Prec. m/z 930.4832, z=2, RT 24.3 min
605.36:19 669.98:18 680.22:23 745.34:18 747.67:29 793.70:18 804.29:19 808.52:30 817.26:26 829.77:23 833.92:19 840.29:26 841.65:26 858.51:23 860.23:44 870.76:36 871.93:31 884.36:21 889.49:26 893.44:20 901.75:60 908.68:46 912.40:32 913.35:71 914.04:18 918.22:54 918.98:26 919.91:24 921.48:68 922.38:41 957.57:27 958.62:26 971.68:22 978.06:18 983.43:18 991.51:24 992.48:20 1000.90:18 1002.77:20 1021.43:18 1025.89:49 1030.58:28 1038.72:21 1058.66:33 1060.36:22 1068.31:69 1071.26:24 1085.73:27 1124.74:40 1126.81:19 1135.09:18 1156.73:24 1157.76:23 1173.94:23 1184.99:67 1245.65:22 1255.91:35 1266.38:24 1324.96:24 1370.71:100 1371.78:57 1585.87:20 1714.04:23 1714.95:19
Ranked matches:
1. MLQELSRLNVADNTGAK: 0.99
Modifications: none | Monoisotopic mass: 1858.9571 Da | Mass error: -2.8 ppm | Explained intensity: 33% | Cleavages seen: 11 of 16 | Protein: Large ribosomal subunit protein uL14 (rplN, Q4AAF0) | Residues: 1-17 | Organism: Mesomycoplasma hyopneumoniae
Assignments: 605.36 = y6 | 889.49 = y9 | 1002.77 = y10 | 1245.65 = y12 | 680.22 = y13^2 | 808.52 = y15^2 | 858.51 = b7 | 971.68 = b8 | 1085.73 = b9 | 1184.99 = b10 | 1255.91 = b11 | 1370.71 = b12 | 1585.87 = b14 | 793.70 = b14^2 | 1714.04 = b16 | 841.65 = b7-17 | 921.48 = p-18^2 | 1371.78 = b12 isotope | 1714.95 = b16 isotope

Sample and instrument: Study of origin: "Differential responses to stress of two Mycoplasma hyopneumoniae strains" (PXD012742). The study covers Mesomycoplasma hyopneumoniae J and Mesomycoplasma hyopneumoniae 7448. Protein digestion was performed with trypsin. Measured on LTQ Orbitrap Elite (CID). Fragments were measured at unit resolution, so match them within 0.5 m/z.